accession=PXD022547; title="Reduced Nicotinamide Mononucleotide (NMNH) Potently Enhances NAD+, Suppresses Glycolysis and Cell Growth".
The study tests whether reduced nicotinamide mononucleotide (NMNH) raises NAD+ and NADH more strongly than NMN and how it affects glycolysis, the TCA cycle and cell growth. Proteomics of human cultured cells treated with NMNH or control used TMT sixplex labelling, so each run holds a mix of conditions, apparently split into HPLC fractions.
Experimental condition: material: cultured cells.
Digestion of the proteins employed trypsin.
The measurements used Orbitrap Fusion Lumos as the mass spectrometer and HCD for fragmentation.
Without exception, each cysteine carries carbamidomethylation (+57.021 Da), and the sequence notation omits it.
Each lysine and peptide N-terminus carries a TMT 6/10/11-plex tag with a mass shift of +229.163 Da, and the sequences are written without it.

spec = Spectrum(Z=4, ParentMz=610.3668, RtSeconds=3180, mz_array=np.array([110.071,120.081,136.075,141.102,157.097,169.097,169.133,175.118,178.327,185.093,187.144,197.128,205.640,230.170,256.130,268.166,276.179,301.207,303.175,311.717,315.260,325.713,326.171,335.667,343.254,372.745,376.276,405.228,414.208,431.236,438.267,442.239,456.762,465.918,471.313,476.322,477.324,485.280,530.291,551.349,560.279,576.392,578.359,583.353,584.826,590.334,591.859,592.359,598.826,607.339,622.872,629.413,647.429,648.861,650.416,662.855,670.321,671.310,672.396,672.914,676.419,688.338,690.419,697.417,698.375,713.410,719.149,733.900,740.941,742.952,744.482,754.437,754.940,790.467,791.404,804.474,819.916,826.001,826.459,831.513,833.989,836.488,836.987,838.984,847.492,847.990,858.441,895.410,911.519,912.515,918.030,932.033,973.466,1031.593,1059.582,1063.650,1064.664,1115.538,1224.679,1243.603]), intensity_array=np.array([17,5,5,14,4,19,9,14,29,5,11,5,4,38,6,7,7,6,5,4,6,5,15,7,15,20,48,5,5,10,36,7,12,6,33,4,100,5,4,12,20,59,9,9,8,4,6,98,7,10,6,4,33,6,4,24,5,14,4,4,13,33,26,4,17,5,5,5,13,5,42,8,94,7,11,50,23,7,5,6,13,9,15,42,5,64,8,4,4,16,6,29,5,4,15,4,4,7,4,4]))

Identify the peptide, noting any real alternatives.
IQPEEKPVEVSPAVTK
Conf.: high

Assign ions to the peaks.
- y2, 477.324
- b6(2+), 592.359
- b9(2+), 754.940
- b11(2+), 847.990
- y3, 576.392
- b10(2+), 804.474
- y1, 376.276
- y5, 744.482
- b11-18(2+), 838.984
- intact tag, 230.170
- y4, 647.429
- b2, 471.313
- b13(2+), 932.033
- b8(2+), 690.419
- y5(2+), 372.745
- internal PA, 169.097
- b1, 343.254
- internal PVE, 326.171
- internal PA-28, 141.102
- internal PV-28, 169.133
- b6-18(2+), 583.353
- internal PAV, 268.166
- internal SPA, 256.130
- y6, 831.513
- a1, 315.260
- internal PV, 197.128
- internal SP, 185.093
- b5, 826.459
- internal SP-28, 157.097
- y4-18, 629.413
Probable second peptide in the scan: AHIVFDFHQAADGIQEQQR (4+), giving y1 175.118, y2 303.175, y3 431.236, b2 438.267, b3 551.349, y4 560.279, b4 650.416, y5 688.338, y7 858.441, b6 912.515, y8 973.466, b7 1059.582, y10 1115.538, y11 1243.603